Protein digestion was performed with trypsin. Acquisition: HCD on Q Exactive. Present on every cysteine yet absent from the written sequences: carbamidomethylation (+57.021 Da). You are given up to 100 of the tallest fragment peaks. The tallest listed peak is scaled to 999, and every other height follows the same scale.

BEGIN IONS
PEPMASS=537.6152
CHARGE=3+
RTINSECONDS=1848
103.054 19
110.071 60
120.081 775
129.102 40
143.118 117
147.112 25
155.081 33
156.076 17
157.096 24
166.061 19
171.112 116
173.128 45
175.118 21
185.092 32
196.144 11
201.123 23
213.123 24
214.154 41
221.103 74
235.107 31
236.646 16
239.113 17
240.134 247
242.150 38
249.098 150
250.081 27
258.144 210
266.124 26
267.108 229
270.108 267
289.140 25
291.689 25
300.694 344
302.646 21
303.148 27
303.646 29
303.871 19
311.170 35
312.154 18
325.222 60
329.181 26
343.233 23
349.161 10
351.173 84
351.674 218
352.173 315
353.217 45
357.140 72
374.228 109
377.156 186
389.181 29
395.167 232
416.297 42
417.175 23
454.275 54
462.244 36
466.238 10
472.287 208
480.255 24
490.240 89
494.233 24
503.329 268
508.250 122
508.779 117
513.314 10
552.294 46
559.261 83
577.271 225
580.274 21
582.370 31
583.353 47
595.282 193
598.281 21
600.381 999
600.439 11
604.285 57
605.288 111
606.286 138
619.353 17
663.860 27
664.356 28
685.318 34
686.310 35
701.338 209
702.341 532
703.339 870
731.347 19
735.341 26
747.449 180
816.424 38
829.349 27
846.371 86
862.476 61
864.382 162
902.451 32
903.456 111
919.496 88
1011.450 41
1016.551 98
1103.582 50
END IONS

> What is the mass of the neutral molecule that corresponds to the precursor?
1609.824 Da; that is (m/z − 1.00728) times 3.

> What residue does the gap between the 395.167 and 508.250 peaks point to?
Gap of 113.083 observed, consistent with residue mass 113.084 for leucine or isoleucine (L/I).

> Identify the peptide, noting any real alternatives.
EHQISPGDFPSLRK (prob. 99%)

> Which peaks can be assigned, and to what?
600.381 → y5
120.081 → immonium F
300.694 → y5^2+
503.329 → y4
270.108 → internal PGD
395.167 → b3
267.108 → b2
577.271 → b5-H2O
595.282 → b5
377.156 → b3-H2O
747.449 → y6
864.382 → b8
249.098 → b2-H2O
508.250 → b4
508.779 → y9^2+
374.228 → y6^2+
1016.551 → y9
490.240 → b4-H2O
919.496 → y8
846.371 → b8-H2O
357.140 → internal SPGD
862.476 → y7
110.071 → immonium H
454.275 → internal PSLR
1103.582 → y10
583.353 → y5-NH3
552.294 → y10^2+
173.128 → internal IS-CO
416.297 → y3
214.154 → internal QI-CO
1011.450 → b9
129.102 → y1-H2O
242.150 → internal QI
311.170 → internal QIS-H2O
155.081 → internal PG
185.092 → internal SP
582.370 → y5-H2O
664.356 → y12-NH3^2+
663.860 → y12-H2O^2+
266.124 → internal HQ
329.181 → internal QIS
147.112 → y1
289.140 → b5-H2O^2+
291.689 → y5-H2O^2+
480.255 → a4
157.096 → internal SP-CO
417.175 → internal PGDF
201.123 → internal IS
731.347 → b7-H2O
239.113 → a2
466.238 → internal HQIS

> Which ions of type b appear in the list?
b2, b3, b4, b5, b8 and b9.

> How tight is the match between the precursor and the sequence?
The calculated m/z comes out at 537.6144, for an error of +1.6 ppm.

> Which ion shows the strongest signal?
At m/z 600.381 the ion is y5, which denotes the last 5 residues (PSLRK), charge 1+.

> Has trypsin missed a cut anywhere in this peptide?
The peptide has 1, after R13.